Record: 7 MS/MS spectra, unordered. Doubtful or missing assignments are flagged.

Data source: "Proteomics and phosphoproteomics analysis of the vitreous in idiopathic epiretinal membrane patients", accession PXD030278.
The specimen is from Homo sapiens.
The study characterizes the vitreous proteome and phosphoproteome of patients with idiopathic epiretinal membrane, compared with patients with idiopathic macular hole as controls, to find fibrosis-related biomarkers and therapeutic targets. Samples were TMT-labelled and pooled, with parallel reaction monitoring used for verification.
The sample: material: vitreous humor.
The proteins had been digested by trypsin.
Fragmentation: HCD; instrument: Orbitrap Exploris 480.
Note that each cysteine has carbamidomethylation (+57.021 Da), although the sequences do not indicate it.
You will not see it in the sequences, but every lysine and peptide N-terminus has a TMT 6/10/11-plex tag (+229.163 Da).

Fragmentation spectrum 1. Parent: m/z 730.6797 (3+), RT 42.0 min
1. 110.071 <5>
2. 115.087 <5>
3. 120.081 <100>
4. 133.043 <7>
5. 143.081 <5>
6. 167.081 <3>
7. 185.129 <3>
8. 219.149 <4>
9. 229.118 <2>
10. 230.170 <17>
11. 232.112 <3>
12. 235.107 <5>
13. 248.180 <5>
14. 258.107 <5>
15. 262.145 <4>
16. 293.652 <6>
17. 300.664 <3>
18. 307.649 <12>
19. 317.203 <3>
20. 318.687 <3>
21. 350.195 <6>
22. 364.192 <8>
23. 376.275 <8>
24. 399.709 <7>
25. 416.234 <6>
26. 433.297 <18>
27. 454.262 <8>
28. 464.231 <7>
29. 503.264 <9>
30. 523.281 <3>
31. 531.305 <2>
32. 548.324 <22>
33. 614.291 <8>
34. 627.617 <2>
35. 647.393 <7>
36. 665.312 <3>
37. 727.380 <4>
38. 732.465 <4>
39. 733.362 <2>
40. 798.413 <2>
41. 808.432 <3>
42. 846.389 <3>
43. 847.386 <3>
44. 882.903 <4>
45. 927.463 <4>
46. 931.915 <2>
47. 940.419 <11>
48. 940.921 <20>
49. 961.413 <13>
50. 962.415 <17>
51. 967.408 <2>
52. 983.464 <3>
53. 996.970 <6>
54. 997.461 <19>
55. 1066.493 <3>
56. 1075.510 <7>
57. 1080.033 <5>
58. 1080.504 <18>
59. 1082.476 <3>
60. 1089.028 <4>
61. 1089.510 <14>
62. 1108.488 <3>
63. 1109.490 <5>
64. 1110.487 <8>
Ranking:
#1 ADSPMDDFFQCVN(deam)GK (secure, 99%)
Theoretical neutral mass: 2189.0175 Da
Mass error: -0.1 ppm
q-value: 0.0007
Order not shown by the fragments: A1-D2, P4-D6, F9-C11
Fragment assignments: imm F 120.081; imm C(cam) 133.043; whole tag 230.170; y1 376.275; b2 416.234; y2 433.297; b3 503.264; y3 548.324; y4 647.393; b6 846.389; b7 961.413; b8 1108.488

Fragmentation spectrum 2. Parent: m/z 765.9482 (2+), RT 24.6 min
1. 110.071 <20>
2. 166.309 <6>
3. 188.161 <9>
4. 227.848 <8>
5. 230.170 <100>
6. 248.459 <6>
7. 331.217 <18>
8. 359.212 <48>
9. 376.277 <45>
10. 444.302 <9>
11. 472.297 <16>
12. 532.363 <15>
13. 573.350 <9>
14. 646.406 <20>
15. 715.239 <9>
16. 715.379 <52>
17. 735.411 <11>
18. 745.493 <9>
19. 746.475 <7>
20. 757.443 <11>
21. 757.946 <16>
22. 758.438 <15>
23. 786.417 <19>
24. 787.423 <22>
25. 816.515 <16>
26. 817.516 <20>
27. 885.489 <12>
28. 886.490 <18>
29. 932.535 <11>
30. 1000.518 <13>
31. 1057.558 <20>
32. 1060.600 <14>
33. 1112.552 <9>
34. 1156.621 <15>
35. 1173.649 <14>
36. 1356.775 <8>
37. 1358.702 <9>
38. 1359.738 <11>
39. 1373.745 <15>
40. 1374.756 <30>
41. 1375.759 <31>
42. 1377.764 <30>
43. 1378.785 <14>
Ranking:
#1 EIQN(deam)AVNGVK (probable, 90%)
#2 EIQ(deam)NAVNGVK (outside chance, 10%)
Theoretical neutral mass: 1529.8819 Da
Mass error: -0.0 ppm
Order not shown by the fragments: Q3-N4, G8-V9
Fragment assignments, taking the likeliest candidate: whole tag 230.170; a1 331.217; b1 359.212; y1 376.277; a2 444.302; b2 472.297; y3 532.363; y4 646.406; b4 715.379; parent-17^2 757.443; parent-17^2 13C 757.946; b5 786.417; y6 816.515; b6 885.489

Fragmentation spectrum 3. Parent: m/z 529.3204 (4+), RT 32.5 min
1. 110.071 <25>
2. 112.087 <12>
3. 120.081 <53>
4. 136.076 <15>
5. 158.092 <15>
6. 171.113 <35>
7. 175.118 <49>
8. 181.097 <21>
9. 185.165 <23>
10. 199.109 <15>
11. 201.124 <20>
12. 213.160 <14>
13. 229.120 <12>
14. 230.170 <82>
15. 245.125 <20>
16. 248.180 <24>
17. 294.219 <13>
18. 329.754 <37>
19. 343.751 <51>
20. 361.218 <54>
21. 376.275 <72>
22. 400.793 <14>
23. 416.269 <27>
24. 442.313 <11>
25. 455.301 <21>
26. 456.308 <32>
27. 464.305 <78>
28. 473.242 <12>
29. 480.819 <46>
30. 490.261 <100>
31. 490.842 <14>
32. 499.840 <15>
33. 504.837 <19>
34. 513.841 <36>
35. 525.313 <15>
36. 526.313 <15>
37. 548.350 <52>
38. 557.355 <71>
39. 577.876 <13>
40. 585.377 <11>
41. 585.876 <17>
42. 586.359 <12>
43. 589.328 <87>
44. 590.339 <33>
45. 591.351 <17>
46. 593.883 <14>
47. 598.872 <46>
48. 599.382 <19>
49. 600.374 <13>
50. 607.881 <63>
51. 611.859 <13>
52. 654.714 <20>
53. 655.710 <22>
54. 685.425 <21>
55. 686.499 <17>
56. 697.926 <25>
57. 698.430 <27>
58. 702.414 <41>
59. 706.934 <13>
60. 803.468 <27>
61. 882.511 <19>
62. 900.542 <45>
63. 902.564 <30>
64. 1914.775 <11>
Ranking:
#1 KVP(ox)QVSTPTLVEVSR (favoured, 70%)
Fragment assignments: imm R-17 112.087; y1-17 158.092; internal TP-28 171.113; y1 175.118; internal TP-18 181.097; internal LV-28 185.165; internal TP 199.109; internal VE-28 201.124; internal LV 213.160; internal VE 229.120; whole tag 230.170; y2-17 245.125; b1^2 294.219; b2^2 343.751; y3 361.218; b4-18^2 455.301; b4^2 464.305; y4-17 473.242; y4 490.261; b5-18^2 504.837; b5^2 513.841; b6-18^2 548.350; b6^2 557.355; y5 589.328; b7-18^2 598.872; b7^2 607.881; b2 686.499; b9-18^2 697.926; b9-17^2 698.430; y6 702.414; b9^2 706.934; y7 803.468; y8-18 882.511

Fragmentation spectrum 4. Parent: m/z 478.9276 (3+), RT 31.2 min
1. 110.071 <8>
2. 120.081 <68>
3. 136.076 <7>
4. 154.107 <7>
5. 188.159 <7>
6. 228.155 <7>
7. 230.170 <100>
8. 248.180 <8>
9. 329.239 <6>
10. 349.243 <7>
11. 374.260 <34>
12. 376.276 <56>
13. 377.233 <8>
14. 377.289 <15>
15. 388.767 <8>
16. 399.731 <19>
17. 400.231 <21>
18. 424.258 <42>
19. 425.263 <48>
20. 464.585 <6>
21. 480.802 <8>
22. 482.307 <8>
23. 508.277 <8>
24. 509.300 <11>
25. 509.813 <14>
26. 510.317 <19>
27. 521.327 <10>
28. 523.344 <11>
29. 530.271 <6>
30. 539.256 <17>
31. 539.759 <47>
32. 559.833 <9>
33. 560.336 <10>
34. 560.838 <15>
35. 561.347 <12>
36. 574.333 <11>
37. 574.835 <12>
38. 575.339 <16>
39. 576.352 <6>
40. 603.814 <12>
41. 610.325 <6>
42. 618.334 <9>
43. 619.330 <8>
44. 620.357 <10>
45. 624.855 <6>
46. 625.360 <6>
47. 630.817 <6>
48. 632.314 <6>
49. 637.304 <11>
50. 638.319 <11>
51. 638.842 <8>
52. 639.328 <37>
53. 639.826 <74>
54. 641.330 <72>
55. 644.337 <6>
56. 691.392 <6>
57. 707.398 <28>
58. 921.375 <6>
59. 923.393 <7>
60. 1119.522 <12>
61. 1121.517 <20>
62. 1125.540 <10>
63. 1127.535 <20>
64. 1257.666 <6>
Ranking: not identified

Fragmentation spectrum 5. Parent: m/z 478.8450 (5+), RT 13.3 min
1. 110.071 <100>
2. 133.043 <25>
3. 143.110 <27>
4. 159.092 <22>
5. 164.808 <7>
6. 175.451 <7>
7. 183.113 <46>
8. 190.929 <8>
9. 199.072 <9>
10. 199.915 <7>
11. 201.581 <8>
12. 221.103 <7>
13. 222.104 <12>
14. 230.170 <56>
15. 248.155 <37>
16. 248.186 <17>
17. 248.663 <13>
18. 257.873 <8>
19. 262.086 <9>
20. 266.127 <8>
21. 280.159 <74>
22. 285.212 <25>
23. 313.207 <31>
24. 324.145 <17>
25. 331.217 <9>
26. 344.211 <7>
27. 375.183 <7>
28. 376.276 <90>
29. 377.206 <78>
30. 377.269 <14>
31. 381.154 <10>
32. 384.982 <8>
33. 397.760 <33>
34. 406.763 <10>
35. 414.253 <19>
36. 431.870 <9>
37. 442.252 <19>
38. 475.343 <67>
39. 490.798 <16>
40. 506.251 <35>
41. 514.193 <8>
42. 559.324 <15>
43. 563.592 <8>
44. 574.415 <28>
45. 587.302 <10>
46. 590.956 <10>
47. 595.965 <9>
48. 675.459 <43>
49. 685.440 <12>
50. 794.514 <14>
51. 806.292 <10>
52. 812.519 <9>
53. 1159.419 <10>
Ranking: unidentified

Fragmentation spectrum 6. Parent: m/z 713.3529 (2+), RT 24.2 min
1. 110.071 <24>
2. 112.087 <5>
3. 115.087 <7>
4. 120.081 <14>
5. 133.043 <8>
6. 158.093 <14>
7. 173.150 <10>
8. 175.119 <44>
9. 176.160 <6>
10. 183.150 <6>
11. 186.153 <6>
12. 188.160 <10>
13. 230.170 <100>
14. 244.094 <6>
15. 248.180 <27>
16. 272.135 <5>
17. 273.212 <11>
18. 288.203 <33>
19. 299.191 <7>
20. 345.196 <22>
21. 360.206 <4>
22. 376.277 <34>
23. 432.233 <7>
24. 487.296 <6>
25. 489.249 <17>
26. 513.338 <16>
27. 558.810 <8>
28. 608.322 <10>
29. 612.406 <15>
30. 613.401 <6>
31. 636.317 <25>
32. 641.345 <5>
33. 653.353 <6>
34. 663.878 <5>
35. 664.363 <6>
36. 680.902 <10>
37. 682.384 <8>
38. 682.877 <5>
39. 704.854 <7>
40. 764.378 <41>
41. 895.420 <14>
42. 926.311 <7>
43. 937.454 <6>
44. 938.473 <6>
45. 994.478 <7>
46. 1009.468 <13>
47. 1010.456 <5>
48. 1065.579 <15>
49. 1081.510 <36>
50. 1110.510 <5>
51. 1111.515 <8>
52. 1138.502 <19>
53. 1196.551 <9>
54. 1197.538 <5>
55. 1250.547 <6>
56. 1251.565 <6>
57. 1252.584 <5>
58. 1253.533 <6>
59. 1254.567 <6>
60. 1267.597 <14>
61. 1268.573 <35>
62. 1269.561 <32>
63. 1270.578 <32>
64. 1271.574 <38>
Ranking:
#1 DSGFQMNQ(deam)LR (probable, 90%)
#2 DSGFQMN(deam)QLR (outside chance, 10%)
Theoretical neutral mass: 1424.6921 Da
Mass error: -0.6 ppm
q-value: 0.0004
Order not shown by the fragments: none
Fragment assignments, taking the likeliest candidate: imm R-17 112.087; imm F 120.081; y1-17 158.093; y1 175.119; whole tag 230.170; y2 288.203; b1 345.196; b2 432.233; b3 489.249; a4 608.322; b4 636.317; b5 764.378; b6 895.420; y7 937.454; y8 994.478; b7 1009.468; y9 1081.510; a8 1110.510; b8 1138.502

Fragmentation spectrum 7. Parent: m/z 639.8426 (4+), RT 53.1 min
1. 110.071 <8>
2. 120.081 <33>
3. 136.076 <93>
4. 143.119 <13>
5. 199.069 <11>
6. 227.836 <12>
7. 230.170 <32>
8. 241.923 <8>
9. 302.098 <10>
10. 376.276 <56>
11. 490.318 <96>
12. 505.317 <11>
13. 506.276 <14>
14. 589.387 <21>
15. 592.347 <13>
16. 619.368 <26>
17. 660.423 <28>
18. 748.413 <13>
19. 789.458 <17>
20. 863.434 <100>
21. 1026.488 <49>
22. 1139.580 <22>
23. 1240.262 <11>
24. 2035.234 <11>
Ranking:
#1 EFLEN(deam)YLLTDEGLEAVNK (secure, 99%)
Theoretical neutral mass: 2555.3412 Da
Mass error: +0.0 ppm
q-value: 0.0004
Order not shown by the fragments: E1-F2, L8-L13
Fragment assignments: imm F 120.081; imm Y 136.076; whole tag 230.170; internal DEG 302.098; y1 376.276; y2 490.318; b2 506.276; y3 589.387; b3 619.368; y4 660.423; b4 748.413; y5 789.458; b5 863.434; b6 1026.488; b7 1139.580